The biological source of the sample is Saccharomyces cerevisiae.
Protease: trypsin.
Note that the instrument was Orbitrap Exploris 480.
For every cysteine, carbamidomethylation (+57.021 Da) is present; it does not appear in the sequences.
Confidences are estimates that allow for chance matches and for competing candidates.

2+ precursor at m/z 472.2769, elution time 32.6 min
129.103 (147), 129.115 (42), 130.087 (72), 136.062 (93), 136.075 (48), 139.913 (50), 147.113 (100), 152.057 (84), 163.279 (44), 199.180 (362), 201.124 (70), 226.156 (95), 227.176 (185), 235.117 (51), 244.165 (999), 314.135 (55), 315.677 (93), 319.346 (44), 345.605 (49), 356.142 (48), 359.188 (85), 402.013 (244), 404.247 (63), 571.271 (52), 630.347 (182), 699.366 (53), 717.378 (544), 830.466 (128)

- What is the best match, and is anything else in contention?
  LLSPEEKK
Conf.: secure

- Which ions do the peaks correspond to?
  {"717.38": "y6", "199.18": "a2", "227.18": "b2", "630.35": "y5", "129.10": "y1-18", "830.47": "y7", "147.11": "y1", "315.68": "y5^2+", "130.09": "y1-17", "201.12": "int LS", "404.25": "y3", "314.14": "int SPE", "699.37": "y6-18"}

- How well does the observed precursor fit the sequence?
  From the calculated m/z, 472.2766, an error of +0.7 ppm follows.

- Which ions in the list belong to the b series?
  b2.